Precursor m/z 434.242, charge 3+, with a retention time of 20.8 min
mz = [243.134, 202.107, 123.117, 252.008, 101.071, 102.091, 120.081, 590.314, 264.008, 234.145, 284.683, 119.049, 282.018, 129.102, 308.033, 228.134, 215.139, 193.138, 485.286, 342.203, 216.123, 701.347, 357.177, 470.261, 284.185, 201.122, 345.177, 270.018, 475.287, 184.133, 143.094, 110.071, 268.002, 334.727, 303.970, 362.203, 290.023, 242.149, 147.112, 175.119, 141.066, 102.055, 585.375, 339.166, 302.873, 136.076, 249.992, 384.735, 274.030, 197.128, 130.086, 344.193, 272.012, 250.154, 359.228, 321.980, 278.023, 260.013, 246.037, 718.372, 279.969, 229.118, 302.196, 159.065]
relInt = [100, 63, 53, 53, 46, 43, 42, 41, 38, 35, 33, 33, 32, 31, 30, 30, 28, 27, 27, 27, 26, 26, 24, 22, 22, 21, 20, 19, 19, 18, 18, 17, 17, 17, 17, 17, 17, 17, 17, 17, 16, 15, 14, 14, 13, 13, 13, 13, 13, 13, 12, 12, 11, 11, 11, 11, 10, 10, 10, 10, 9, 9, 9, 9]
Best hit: LEVQLQDLQSK - almost certain, 99%
Share of listed intensity explained: 35% | Backbone bonds with an ion: 9 of 10 | Protein match: Myosin-11 (Myh11, O08638) | Species: Mus musculus | Observed mass: 1299.704 Da
What each peak is:
243.134  b2
101.071  imm(Q)
590.314  y5
234.145  y2
129.102  y1-H2O
215.139  a2
342.203  b3
701.347  y6-NH3
357.177  internal EVQ
470.261  b4
345.177  y3-NH3
475.287  y4
362.203  y3
147.112  y1
102.055  imm(E)
339.166  internal EVQ-H2O
130.086  y1-NH3
344.193  y3-H2O
718.372  y6

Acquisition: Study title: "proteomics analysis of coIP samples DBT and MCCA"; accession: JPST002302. This sample is of Mus musculus origin. Sample details: treatment: IgG control pull-down. The proteins had been digested by trypsin. Precursors were fragmented using HCD; instrument: Q Exactive.